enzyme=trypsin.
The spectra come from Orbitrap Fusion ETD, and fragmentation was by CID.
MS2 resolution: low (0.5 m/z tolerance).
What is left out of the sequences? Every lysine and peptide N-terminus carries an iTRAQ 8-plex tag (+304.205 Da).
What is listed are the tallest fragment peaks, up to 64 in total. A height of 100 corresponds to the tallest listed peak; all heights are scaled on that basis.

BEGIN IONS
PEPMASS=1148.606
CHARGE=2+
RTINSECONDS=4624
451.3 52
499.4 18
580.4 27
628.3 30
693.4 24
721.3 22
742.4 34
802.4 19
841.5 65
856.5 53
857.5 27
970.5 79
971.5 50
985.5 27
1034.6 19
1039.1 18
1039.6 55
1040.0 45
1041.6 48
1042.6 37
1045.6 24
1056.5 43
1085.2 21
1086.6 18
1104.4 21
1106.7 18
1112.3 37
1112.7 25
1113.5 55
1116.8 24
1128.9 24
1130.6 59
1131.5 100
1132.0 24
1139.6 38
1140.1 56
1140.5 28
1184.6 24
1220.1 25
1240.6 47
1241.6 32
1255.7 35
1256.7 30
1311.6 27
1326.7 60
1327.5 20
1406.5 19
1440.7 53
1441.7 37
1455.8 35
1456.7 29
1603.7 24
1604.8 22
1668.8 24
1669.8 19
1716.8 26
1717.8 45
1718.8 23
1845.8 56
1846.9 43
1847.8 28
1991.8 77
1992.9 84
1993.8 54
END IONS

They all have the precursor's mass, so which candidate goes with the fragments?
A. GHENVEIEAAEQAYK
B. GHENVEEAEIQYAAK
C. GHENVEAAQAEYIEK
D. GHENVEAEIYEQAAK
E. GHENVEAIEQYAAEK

GHENVEAAQAEYIEK, listed as C. b and y ions with a match: 10 for A, 10 for B, 26 for C, 13 for D and 14 for E.

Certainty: 99%
Ions assigned: y1 at 451.3, b2 at 499.4, y2 at 580.4, b3 at 628.3, y3 at 693.4, b4 at 742.4, b12++ at 802.4, b5 at 841.5, y4 at 856.5, y4 isotope at 857.5, b6 at 970.5, b6 isotope at 971.5, y5 at 985.5, y6-NH3 at 1039.6, b7 at 1041.6, b7 isotope at 1042.6, y6 at 1056.5, precursor-H2O++ at 1140.1, y7 at 1184.6, b9 at 1240.6, b9 isotope at 1241.6, y8 at 1255.7, y8 isotope at 1256.7, b10 at 1311.6, y9 at 1326.7, b11 at 1440.7, b11 isotope at 1441.7, y10 at 1455.8, y10 isotope at 1456.7, b12 at 1603.7, b12 isotope at 1604.8, y12 at 1668.8, y12 isotope at 1669.8, b13 at 1716.8, b14 at 1845.8, b14 isotope at 1846.9